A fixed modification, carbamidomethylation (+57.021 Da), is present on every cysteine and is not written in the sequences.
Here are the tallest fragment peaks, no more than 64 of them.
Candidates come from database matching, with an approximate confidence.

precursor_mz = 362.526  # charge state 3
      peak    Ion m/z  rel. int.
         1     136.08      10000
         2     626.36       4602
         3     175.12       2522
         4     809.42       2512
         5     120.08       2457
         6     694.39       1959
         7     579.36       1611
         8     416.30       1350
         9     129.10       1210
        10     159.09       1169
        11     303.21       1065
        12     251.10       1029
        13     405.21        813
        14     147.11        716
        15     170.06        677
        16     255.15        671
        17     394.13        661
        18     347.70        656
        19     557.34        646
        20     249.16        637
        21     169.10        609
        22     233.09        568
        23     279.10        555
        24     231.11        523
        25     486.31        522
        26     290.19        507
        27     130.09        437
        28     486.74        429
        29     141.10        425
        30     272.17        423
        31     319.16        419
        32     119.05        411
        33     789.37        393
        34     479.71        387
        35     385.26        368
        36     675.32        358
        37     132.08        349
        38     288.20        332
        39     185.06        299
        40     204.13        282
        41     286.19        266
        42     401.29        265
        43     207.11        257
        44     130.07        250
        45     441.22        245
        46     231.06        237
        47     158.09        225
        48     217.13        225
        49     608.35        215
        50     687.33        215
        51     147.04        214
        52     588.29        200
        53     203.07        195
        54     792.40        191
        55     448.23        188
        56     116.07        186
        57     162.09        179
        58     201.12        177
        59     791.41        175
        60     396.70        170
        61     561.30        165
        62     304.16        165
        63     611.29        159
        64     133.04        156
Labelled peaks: 175.12 y1 +R | 303.21 y2 +K | 416.30 y3 +I | 579.36 y4 +Y | 290.19 y4(2+) | 694.39 y5 +D | 347.70 y5(2+) | 809.42 y6 +D | 405.21 y6(2+) | 486.74 y7(2+) +Y | 158.09 y1-NH3 | 286.19 y2-NH3 | 791.41 y6-H2O | 792.40 y6-NH3 | 396.70 y6-NH3(2+) | 249.16 a2 | 203.07 int. DD-CO | 231.06 int. DD | 251.10 int. YD-CO | 279.10 int. YD | 394.13 int. YDD | 136.08 immonium Y
Possible sequences: {"LYDDYIKR": "secure, 99%"}
Modified residues: none | Molecular formula: C50H76N12O15 | Intensity explained: 55% | Backbone bonds with an ion: 7 of 7 | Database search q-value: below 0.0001 | Protein's organism: Bombyx mori

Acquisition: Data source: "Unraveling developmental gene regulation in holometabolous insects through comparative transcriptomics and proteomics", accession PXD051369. The specimen is from Bombyx mori. Enzymatic digestion was performed using trypsin. Mass spectrometer Orbitrap Exploris 480, fragmentation HCD.